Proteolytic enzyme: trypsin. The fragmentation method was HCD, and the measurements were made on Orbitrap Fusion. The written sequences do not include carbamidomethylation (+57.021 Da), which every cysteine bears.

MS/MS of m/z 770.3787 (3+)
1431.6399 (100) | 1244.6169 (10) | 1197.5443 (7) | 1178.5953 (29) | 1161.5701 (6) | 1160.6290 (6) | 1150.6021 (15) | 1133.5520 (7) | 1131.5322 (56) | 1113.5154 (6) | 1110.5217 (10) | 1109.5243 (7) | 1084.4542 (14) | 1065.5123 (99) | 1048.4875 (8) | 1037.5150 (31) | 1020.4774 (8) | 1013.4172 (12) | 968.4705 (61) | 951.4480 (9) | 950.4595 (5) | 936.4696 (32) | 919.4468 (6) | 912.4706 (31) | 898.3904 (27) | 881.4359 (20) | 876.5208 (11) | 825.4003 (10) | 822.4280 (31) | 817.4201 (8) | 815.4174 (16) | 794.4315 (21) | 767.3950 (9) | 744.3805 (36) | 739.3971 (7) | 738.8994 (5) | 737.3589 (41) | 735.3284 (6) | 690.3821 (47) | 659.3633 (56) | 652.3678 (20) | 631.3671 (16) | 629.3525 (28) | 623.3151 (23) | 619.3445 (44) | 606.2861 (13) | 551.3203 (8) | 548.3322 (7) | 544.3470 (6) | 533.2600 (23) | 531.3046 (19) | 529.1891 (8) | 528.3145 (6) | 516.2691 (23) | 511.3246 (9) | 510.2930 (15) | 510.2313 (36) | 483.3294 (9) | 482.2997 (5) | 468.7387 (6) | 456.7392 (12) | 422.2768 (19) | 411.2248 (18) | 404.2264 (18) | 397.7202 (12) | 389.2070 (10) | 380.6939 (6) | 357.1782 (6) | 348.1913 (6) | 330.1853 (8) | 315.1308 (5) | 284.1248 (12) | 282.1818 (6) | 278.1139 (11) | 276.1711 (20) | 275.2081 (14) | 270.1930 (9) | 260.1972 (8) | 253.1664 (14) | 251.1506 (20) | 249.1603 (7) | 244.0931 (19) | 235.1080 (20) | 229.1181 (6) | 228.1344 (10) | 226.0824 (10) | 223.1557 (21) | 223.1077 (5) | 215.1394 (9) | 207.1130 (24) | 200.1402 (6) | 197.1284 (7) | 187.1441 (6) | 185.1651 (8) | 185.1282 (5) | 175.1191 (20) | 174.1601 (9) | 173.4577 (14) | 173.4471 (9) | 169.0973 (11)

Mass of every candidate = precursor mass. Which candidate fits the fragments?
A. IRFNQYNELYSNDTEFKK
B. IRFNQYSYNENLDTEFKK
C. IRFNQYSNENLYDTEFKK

Answer A: IRFNQYNELYSNDTEFKK. Series b and y, matched ions: 20 for A, 11 for B and 11 for C.

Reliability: very strong
Peak identities:
m/z 253.1664: b2-17
m/z 270.1930: b2
m/z 275.2081: y2
m/z 330.1853: b5(2+)
m/z 357.1782: NEL internal
m/z 422.2768: y3
m/z 468.7387: b7(2+)
m/z 531.3046: b4
m/z 533.2600: b8(2+)
m/z 551.3203: y4
m/z 631.3671: a5
m/z 652.3678: y5
m/z 659.3633: b5
m/z 767.3950: y6
m/z 794.4315: a6
m/z 822.4280: b6
m/z 881.4359: y7
m/z 919.4468: b7-17
m/z 936.4696: b7
m/z 950.4595: y8-18
m/z 951.4480: y8-17
m/z 968.4705: y8
m/z 1020.4774: y16(2+)
m/z 1037.5150: a8
m/z 1048.4875: b8-17
m/z 1065.5123: b8
m/z 1113.5154: y9-18
m/z 1131.5322: y9
m/z 1150.6021: a9
m/z 1161.5701: b9-17
m/z 1178.5953: b9
m/z 1244.6169: y10